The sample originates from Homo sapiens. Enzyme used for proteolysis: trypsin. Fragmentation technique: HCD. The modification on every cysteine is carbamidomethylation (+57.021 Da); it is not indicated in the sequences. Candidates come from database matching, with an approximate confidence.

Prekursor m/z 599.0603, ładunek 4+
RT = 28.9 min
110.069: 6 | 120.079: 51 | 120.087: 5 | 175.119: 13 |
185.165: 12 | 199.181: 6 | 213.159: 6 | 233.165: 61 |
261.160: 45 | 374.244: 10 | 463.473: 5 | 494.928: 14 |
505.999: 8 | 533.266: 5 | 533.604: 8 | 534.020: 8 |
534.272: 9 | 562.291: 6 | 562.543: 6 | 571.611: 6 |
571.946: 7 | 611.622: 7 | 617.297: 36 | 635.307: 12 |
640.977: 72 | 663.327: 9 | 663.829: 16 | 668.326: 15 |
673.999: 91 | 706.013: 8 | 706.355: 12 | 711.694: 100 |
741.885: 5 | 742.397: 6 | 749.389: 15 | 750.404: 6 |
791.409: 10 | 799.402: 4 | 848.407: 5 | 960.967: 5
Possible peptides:
1. FLIVAHDDGRWSLQSEAHRR (prob. 0.90)
Precursor error: -1.2 ppm | Explained intensity: 83% | Backbone bonds with an ion: 9 of 19 | Protein: Fascin (FSCN1, Q16658) | Species: Homo sapiens | Measured neutral mass: 2392.212 Da
Fragment ions: 175.119 [y1+], 741.885 [y12++], 494.928 [y12+++], 799.402 [y13++], 533.266 [y13+++], 571.611 [y14+++], 617.297 [y15+++], 960.967 [y16++], 640.977 [y16+++], 673.999 [y17+++], 711.694 [y18+++], 534.020 [y18++++], 749.389 [y19+++], 562.291 [y19++++], 261.160 [b2+], 374.244 [b3+], 848.407 [y14-NH3++], 233.165 [a2+], 185.165 [IV-CO internal], 213.159 [IV internal], 110.069 [immonium H], 120.079 [immonium F], 533.604 [y13+++ M+1], 534.272 [y18++++ M+1], 562.543 [y19++++ M+1], 571.946 [y14+++ M+1]